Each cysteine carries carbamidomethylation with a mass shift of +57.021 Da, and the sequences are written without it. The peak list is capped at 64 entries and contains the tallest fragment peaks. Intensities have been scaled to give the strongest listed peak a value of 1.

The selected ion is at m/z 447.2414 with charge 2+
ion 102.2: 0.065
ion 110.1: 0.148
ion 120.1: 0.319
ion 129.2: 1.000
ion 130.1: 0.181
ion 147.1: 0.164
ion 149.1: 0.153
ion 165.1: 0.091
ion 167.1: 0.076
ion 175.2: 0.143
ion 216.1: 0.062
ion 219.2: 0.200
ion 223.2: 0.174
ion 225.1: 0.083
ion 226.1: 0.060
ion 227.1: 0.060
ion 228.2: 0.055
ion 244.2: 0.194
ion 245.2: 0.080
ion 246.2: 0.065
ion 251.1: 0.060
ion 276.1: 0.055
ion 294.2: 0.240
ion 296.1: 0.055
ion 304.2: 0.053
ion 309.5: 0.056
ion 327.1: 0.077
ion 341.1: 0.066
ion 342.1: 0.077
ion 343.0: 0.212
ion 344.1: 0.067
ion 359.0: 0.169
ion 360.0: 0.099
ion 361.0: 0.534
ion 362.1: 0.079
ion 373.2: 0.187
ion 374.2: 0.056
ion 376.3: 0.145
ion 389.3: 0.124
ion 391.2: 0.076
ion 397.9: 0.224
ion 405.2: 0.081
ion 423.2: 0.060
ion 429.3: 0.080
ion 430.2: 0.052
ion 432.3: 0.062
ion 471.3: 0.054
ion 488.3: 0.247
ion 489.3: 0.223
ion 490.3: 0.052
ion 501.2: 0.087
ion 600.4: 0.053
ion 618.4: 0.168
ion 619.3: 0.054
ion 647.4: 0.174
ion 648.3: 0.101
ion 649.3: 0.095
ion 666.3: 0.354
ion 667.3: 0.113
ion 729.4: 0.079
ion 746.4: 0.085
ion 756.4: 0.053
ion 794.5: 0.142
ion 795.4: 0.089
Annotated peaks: 129.2 y1-H2O, 666.3 y5, 120.1 F immonium, 294.2 y2, 397.9 y6^2+, 147.1 y1, 794.5 y6, 667.3 y5 isotope, 795.4 y6 isotope, 405.2 y3-H2O, 729.4 b6-H2O, 342.1 b3, 423.2 y3, 276.1 y2-H2O, 471.3 b4, 600.4 b5
Interpretation: VKNEEFK
Confidence: 0.99
Chemical formula: C40H64N10O13
Precursor error: +3.1 ppm
Intensity explained: 36%
Bonds covered: 6 of 6
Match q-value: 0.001
Protein match: Succinate dehydrogenase subunit (Tb08.26E13.310, Q57X18)
Residues: 151-157
Measured neutral mass: 892.468 Da

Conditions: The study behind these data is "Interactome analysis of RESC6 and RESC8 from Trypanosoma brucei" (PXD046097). Sample: Trypanosoma brucei. Recorded for this sample: strain: procyclic form 29-13; material: mitochondrial extract; extract: streptavidin pulldown of biotinylated proteins; genotype: RESC6-TurboID, RESC14 RNAi. The digestion used trypsin. Measured on Orbitrap Fusion Lumos (HCD). Fragments were measured at unit resolution, so match them within 0.5 m/z.